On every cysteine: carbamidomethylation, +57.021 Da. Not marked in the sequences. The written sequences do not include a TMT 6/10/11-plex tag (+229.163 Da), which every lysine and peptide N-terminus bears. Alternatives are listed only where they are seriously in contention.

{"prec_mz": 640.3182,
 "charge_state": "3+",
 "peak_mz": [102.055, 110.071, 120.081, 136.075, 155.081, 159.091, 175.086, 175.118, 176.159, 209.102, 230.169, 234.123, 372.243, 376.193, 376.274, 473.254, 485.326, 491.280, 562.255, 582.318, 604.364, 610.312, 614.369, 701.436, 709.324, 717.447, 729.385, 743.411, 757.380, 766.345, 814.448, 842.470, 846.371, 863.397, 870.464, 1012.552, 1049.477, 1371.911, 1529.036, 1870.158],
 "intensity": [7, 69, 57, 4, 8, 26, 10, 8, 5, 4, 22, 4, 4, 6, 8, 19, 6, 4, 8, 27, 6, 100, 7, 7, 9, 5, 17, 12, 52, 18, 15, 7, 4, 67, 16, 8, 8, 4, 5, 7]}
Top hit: NEHFLWPGFGENSR
Probability: 0.99
PTMs: only the fixed ones
Elemental formula: C85[13C]4H124N23[15N]O24
Theoretical neutral mass: 1917.9325 Da
Precursor mass error: +0.1 ppm
Intensity explained: 82%
Bonds covered: 10 of 13
Source protein: phosphoenolpyruvate carboxykinase (GTP) (NEMVEDRAFT_v1g166166, A7S416)
Precursor neutral mass: 1917.933 Da
Marked peaks: 610.31 -> b3; 110.07 -> H immonium; 863.40 -> y8; 120.08 -> F immonium; 757.38 -> b4; 582.32 -> a3; 159.09 -> W immonium; 230.17 -> tag ion; 473.25 -> b2; 766.35 -> y7; 729.39 -> a4; 870.46 -> b5; 709.32 -> y6; 155.08 -> internal PG; 562.26 -> y5; 175.12 -> y1; 1049.48 -> y9; 102.06 -> E immonium; 842.47 -> a5; 376.19 -> y3; 846.37 -> y8-NH3

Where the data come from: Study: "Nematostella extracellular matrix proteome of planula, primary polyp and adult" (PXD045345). The sample was sourced from Nematostella vectensis. Sample details: material: decellularized mesoglea (extracellular matrix). The proteins had been digested by trypsin. Instrument: Q Exactive.